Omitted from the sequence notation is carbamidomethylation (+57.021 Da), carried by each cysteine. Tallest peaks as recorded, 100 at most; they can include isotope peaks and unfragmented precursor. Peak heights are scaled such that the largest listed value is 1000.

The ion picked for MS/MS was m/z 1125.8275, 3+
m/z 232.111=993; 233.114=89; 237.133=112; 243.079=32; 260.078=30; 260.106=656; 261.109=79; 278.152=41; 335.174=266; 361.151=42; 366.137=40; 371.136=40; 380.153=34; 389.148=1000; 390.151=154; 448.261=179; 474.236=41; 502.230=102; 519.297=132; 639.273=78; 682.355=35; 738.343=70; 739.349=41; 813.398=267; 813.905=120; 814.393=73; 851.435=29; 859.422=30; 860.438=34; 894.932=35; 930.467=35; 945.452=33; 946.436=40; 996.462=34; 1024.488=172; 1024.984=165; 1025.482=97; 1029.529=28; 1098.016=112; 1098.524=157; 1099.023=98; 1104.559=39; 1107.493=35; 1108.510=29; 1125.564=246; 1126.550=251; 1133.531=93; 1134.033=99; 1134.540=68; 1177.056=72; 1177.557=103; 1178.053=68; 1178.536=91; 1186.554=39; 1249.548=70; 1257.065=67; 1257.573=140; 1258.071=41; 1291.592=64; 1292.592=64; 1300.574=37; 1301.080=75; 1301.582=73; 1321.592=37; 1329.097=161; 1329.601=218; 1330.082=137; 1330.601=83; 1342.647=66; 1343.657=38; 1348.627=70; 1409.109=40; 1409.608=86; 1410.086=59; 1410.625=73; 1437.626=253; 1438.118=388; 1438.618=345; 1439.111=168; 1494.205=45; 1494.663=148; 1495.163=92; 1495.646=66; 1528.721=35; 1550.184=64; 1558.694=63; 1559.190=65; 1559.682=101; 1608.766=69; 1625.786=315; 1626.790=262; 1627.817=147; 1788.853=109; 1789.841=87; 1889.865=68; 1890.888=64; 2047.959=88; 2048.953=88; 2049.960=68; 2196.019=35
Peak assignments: no ion series assigned
Proposed peptides: not identified

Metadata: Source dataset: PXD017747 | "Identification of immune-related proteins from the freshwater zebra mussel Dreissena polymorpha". Sample source (organism): Dreissena polymorpha. The study looks for immune proteins of the zebra mussel Dreissena polymorpha by exposing pooled hemolymph ex vivo for 4 h to the protozoan Cryptosporidium parvum or to RNA poly I:C (a virus mimic), against unexposed controls. Hemocytes and plasma were analysed separately by label-free shotgun proteomics, with five replicates per condition and compartment. Cleaved with trypsin. The mass spectrometer was Q Exactive HF.